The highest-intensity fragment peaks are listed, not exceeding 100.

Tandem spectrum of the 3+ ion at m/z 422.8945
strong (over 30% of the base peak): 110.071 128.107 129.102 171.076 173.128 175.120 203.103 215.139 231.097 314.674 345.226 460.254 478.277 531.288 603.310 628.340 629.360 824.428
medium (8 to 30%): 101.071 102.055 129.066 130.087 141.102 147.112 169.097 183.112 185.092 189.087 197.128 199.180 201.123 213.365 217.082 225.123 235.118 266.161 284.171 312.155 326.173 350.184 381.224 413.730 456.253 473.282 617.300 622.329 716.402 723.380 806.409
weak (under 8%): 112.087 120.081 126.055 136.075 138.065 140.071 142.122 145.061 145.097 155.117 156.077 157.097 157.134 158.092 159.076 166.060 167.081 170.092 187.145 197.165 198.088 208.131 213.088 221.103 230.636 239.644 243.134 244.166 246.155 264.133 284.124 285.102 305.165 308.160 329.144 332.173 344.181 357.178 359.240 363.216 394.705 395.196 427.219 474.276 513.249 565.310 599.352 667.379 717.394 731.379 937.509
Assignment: VTEITTGSPPHK (prob. 0.99)
Monoisotopic mass: 1265.6616 Da; Precursor error: +0.1 ppm; Matched intensity: 35%; Cleavages seen: 10 of 11; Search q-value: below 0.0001; Observed mass: 1265.662 Da; Order not fixed by the main ion series: V1-T2
Assignments:
102.055 imm E
110.071 imm H
129.102 y1-H2O
130.087 y1-NH3
147.112 y1
173.128 a2
183.112 b2-H2O
201.123 b2
239.644 y4++
266.161 y2-H2O
284.171 y2
312.155 b3-H2O
326.173 int. TEI-H2O
332.173 int. PPH
344.181 int. TEI
363.216 y3-H2O
381.224 y3
460.254 y9-H2O++
478.277 y4
565.310 y5
622.329 y6
723.380 y7
806.409 y8-H2O
824.428 y8
937.509 y9

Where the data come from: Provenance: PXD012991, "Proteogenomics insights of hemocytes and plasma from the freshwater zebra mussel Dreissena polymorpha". The sample was sourced from Dreissena polymorpha. Digested with trypsin. Data acquired on Q Exactive.